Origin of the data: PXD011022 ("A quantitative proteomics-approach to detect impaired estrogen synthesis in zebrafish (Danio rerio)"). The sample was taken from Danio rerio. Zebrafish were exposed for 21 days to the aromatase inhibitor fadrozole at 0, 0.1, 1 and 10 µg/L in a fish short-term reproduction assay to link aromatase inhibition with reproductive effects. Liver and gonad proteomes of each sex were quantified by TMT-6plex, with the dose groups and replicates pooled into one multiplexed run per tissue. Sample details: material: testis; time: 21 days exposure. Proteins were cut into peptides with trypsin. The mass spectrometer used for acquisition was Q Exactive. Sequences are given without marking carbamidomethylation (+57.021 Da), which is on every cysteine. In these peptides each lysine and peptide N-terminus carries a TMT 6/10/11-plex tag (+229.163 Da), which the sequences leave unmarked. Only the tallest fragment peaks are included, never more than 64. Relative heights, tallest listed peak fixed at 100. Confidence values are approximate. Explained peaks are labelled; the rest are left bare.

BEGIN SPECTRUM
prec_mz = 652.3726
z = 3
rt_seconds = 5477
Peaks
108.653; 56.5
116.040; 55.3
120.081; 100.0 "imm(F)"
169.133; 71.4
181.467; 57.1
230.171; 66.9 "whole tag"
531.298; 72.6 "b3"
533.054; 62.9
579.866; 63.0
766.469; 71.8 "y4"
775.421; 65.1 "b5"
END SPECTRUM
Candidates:
1) TAEPFAFPVYLNK, highly likely
Calculated monoisotopic mass: 1954.0970 Da; Intensity explained: 51%; Bond coverage: 3 of 12; Source protein: N-acetylglucosamine-6-sulfatase (gnsb, A0A0R4IMG2); Location: 112-124; Organism: Danio rerio